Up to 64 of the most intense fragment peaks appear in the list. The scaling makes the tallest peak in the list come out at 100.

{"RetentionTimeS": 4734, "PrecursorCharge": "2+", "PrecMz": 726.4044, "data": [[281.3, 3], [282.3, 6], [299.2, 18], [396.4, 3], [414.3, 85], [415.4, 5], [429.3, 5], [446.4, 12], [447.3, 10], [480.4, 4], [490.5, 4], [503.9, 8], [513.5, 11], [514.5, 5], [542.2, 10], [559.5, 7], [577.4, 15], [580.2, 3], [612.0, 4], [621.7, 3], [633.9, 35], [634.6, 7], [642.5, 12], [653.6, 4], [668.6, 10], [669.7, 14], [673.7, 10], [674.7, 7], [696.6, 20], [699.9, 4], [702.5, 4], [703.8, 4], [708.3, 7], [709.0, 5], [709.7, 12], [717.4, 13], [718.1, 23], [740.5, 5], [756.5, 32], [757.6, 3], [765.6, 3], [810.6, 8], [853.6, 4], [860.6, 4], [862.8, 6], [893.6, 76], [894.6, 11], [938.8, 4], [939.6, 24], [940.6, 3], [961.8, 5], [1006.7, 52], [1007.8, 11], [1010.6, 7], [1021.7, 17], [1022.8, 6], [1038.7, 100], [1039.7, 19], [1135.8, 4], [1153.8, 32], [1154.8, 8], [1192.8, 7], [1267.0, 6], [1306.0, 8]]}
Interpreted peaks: 414.3 (y4), 513.5 (y5), 642.5 (y6), 756.5 (y7), 893.6 (y8), 1006.7 (y9), 503.9 (y9^2), 1153.8 (y10), 577.4 (y10^2), 633.9 (y11^2), 669.7 (y12^2), 299.2 (b3), 446.4 (b4), 559.5 (b5), 696.6 (b6), 810.6 (b7), 939.6 (b8), 1038.7 (b9), 1192.8 (b11), 396.4 (y4-H2O), 281.3 (b3-H2O), 282.3 (b3-NH3), 429.3 (b4-NH3), 1021.7 (b9-NH3), 668.6 (a6), 717.4 (precursor-H2O^2), 415.4 (y4+i), 514.5 (y5+i), 757.6 (y7+i), 894.6 (y8+i), 940.6 (b8+i), 1007.8 (y9+i), 1022.8 (b9-NH3+i), 1039.7 (b9+i), 1154.8 (y10+i)
Peptide call: NALFLHNEVPGIK - 0.99
Mods: none; Elemental formula: C67H106N18O18; Calculated mass: 1450.7932 Da; Precursor error: +0.7 ppm; Matched intensity: 79%; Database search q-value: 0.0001; Source protein: 5-methyltetrahydrofolate-homocysteine methyltransferase (metH, A0A0H3KAS5); Location: 530-542; Taxon: Staphylococcus aureus; Precursor neutral mass: 1450.794 Da; Residues the ladder does not order: P10-G11, I12-K13

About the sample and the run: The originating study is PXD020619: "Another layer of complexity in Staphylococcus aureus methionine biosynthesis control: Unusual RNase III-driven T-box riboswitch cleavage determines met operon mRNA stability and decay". The sample originates from Staphylococcus aureus subsp. aureus str. Newman. Enzyme: trypsin. Fragmentation: CID. MS2 resolution: low (0.5 m/z tolerance).